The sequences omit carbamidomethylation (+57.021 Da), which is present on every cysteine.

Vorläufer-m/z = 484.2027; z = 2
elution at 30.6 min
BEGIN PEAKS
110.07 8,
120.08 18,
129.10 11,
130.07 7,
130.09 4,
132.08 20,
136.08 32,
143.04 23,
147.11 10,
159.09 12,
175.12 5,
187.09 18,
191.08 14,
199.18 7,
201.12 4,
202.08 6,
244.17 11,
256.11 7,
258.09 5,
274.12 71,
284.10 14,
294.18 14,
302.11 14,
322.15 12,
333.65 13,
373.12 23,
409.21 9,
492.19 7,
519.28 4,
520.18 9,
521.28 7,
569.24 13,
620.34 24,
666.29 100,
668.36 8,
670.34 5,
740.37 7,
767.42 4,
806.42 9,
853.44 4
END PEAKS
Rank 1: DWPCDFK (prob. 99%)
Modifications: only the fixed ones
Formula: C44H58N10O13S
Backbone bonds with an ion: 5 of 6
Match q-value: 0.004
Precursor neutral mass: 966.391 Da
Fragment ions:
  120.08 imm. F
  129.10 y1-H2O+
  130.09 y1-NH3+
  147.11 y1+
  159.09 imm. W
  258.09 PC internal
  274.12 a2+
  284.10 b2-H2O+
  294.18 y2+
  302.11 b2+
  333.65 y5++
  373.12 PCD internal
  409.21 y3+
  520.18 PCDF internal
  569.24 y4+
  666.29 y5+

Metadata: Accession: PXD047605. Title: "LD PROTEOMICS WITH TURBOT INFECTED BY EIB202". Sample: Scophthalmus maximus. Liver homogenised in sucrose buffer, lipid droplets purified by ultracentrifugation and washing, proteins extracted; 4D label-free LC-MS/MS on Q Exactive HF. Sample conditions: material: liver lipid droplets; time: 48 hours post-injection; treatment: PBS injection (control). Proteins were proteolysed with trypsin. Instrument used: Q Exactive HF. Fragmentation used: HCD.